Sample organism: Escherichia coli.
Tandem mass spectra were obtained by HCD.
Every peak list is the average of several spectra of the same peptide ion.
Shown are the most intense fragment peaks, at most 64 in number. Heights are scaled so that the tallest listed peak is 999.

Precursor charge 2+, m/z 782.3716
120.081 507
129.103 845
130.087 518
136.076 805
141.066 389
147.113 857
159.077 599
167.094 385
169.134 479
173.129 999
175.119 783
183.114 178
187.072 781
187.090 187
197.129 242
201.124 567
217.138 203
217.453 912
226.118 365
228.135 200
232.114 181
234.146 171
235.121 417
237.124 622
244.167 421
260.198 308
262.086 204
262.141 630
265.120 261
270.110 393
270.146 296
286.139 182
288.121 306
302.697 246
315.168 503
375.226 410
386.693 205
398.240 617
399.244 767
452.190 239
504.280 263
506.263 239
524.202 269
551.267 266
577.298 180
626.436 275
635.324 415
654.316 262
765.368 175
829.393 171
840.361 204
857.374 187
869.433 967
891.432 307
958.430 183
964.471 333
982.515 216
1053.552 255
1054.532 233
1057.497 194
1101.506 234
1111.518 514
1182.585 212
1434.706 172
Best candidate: TVN[Deamidated]FHTEEVMLDK
Match confidence: very strong
Not ruled out: none in contention
Modified residues: deamidation on N3; Formula: C68H106N16O24S; Intensity explained: 25%; Cleavages seen: 7 of 12
Fragment annotation:
- a2, 173.13
- y1, 147.11
- y1-H2O, 129.10
- y2, 262.14
- b2, 201.12
- y1-NH3, 130.09
- F immonium, 120.08
- y3, 375.23
- y8, 964.47
- y9++, 551.27
- y4, 506.26
- b2-H2O, 183.11